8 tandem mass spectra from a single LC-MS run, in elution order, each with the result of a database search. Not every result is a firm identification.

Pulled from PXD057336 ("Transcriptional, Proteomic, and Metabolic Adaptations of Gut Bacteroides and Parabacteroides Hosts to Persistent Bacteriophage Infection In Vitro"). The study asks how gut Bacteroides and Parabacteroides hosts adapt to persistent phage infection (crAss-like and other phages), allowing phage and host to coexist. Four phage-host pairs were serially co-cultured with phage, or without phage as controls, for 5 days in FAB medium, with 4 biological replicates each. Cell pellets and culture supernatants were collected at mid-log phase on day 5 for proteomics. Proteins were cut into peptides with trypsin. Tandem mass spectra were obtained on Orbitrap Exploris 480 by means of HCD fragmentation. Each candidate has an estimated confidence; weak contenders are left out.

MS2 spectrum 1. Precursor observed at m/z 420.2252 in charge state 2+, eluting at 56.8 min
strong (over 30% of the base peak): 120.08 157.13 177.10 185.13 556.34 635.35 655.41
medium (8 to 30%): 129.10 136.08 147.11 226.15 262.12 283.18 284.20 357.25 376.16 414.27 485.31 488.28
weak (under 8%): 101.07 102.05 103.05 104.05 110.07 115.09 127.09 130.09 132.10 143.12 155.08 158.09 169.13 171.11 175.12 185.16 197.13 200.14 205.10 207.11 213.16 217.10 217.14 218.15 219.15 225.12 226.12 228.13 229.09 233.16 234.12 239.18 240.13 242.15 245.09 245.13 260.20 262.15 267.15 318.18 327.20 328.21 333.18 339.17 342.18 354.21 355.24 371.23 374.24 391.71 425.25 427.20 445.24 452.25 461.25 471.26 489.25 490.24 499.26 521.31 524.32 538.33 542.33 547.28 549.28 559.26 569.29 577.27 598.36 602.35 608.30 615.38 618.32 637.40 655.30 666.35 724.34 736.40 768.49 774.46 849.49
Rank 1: GFFNNIK
Probability: 0.95
Modified residues: none
Monoisotopic mass: 838.4337 Da
Intensity explained: 34%
Peak identities: 120.08 [imm(F)], 129.10 [y1-H2O], 130.09 [y1-NH3], 147.11 [y1], 177.10 [a2], 205.10 [b2], 260.20 [y2], 318.18 [y5 2+], 342.18 [int NNI], 374.24 [y3], 376.16 [int FNN], 391.71 [y6 2+], 471.26 [y4-NH3], 488.28 [y4], 618.32 [y5-NH3], 635.35 [y5]
Probable co-eluting peptide: ALVAAGPKL (2+), giving 132.10 [y1], 185.13 [b2], 284.20 [b3], 355.24 [b4], 357.25 [y3], 414.27 [y4], 485.31 [y5], 556.34 [y6], 655.41 [y7], 768.49 [y8]

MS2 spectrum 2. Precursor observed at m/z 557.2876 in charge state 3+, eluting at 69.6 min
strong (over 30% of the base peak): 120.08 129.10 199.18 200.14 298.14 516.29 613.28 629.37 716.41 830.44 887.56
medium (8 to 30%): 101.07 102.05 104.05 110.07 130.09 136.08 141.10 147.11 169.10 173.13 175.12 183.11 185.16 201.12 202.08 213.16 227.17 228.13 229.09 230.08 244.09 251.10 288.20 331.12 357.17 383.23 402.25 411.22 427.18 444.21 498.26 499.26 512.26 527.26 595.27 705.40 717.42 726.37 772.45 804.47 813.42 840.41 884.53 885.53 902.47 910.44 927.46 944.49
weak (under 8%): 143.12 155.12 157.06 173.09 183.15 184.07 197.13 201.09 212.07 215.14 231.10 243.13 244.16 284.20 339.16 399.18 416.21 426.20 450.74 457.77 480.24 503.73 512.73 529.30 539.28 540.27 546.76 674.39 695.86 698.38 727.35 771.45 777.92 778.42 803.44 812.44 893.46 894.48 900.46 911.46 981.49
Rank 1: IGIFPTMKNEYSAAK
Probability: 0.15
Competing matches: EADKVEFLSGIFEGK with an M+1 precursor (0.10)
Peak identities under the best match: 102.05 [imm(E)], 104.05 [imm(M)], 120.08 [imm(F)], 129.10 [y1-H2O], 130.09 [y1-NH3], 136.08 [imm(Y)], 143.12 [a2], 147.11 [y1], 200.14 [y2-H2O], 201.12 [y2-NH3], 284.20 [b3], 512.73 [y9-NH3 2+], 539.28 [y5], 629.37 [b6]

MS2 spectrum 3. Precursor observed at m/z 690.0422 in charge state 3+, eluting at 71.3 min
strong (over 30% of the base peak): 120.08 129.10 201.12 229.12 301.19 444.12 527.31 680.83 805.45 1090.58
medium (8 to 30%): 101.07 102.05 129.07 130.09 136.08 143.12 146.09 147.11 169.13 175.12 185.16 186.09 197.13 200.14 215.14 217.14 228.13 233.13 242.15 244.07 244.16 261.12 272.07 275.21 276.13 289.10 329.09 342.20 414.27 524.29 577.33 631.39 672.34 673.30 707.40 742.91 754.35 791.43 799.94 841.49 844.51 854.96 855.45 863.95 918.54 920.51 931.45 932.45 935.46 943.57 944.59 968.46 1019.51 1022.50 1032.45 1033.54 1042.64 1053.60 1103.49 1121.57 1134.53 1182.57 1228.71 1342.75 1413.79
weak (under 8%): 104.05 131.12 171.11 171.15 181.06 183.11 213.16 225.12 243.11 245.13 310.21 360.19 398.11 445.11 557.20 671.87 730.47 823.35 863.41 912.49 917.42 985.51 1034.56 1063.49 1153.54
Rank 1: not identified

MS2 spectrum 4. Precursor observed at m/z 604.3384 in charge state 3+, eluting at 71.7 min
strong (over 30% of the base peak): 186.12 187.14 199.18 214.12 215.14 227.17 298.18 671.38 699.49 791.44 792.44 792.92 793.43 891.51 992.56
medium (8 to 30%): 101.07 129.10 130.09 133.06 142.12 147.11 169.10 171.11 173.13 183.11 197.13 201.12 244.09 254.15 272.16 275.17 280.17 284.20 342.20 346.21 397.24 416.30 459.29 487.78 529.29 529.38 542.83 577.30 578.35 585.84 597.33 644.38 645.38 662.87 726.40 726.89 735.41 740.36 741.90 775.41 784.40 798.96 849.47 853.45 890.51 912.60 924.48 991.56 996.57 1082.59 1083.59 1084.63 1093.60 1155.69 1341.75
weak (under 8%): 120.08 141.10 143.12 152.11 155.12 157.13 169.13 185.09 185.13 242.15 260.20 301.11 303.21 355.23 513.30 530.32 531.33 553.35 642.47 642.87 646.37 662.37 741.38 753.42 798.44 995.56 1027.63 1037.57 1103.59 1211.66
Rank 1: no peptide assigned
Seems to contain ions of: LTTVFNALAQK (2+), giving 147.11 [y1], 215.14 [b2], 275.17 [y2], 346.21 [y3], 459.29 [y4], 644.38 [y6], 791.44 [y7], 890.51 [y8], 991.56 [y9]

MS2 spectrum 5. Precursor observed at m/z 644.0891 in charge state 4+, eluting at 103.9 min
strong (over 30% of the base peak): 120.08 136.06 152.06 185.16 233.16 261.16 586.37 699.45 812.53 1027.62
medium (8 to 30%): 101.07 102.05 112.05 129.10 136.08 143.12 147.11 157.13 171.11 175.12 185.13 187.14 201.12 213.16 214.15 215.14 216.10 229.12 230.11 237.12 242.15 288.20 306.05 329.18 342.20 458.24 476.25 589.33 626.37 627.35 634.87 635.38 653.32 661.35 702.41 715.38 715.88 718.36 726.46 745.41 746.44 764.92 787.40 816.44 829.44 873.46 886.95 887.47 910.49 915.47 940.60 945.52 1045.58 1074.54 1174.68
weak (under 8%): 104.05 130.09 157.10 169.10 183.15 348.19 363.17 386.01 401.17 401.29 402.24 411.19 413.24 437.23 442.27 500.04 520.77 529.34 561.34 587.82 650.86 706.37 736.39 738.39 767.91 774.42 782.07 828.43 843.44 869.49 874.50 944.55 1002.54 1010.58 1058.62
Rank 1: no confident match
Seems to contain ions of: IFSQLIGQLIR (2+), giving 175.12 [y1], 261.16 [b2], 288.20 [y2], 348.19 [b3], 401.29 [y3], 476.25 [b4], 529.34 [y4], 586.37 [y5], 589.33 [b5], 699.45 [y6], 812.53 [y7], 940.60 [y8], 1027.62 [y9]

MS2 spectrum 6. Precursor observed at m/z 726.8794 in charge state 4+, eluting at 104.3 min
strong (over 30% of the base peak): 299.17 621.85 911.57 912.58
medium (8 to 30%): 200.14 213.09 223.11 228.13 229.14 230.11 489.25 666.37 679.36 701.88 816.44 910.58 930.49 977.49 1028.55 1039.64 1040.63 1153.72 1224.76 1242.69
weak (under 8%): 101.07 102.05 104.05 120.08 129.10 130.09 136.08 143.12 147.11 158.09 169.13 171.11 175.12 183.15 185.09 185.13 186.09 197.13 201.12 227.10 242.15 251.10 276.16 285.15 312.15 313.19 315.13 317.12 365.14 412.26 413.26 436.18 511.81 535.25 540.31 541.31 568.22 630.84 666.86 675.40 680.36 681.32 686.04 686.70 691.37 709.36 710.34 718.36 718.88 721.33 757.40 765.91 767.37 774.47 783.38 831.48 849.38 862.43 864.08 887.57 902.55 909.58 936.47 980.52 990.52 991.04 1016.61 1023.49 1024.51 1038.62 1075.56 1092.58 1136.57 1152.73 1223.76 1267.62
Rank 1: not identified

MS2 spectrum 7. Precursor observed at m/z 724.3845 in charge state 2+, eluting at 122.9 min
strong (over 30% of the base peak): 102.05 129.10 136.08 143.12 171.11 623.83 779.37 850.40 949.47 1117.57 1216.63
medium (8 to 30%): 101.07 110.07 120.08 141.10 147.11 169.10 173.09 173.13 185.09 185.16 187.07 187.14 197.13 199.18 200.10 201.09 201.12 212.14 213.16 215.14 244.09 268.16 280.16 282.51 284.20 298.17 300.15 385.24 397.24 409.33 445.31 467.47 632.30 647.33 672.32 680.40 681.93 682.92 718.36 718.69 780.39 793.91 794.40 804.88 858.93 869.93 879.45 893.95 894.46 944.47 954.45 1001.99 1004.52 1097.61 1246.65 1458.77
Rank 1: none found

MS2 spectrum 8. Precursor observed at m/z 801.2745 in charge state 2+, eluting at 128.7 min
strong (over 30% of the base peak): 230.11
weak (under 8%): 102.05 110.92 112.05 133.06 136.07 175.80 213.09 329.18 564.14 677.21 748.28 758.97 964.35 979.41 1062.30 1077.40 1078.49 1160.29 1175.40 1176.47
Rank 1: no reliable match